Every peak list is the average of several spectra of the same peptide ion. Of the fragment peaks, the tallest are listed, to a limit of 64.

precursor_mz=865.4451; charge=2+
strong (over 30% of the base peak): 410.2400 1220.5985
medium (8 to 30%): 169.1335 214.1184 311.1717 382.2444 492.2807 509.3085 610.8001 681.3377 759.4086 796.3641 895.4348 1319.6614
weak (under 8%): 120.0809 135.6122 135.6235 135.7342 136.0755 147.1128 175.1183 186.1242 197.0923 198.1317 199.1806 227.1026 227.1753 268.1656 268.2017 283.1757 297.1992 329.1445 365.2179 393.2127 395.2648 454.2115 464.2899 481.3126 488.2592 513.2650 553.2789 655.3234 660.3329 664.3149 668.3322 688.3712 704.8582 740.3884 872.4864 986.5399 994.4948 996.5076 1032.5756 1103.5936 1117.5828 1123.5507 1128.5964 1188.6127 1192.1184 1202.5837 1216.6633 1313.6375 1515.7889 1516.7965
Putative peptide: VN[Deamidated]PVVPEVVN[Deamidated]QVC[Carbamidomethyl]FK
Match confidence: secure
Could also be: -
Bond coverage: 11 of 14; Source protein: Aspartate ammonia-lyase (aspA, P0AC38); Location: 328-342; Taxon: Escherichia coli
Matched peaks: 147.1128: y1; 454.2115: y3; 553.2789: y4; 681.3377: y5; 796.3641: y6; 895.4348: y7; 994.4948: y8; 1123.5507: y9; 1220.5985: y10; 610.8001: y10(2+); 1319.6614: y11; 660.3329: y11(2+); 1515.7889: y13; 664.3149: y5-NH3; 1202.5837: y10-H2O; 197.0923: b2-H2O; 393.2127: b4-H2O; 492.2807: b5-H2O; 227.1026: internal PE; 668.3322: internal PEVVN[Deamidated]Q; 120.0809: imm F; 1516.7965: y13+i

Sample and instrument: Species: Escherichia coli. Peptide fragmentation: HCD.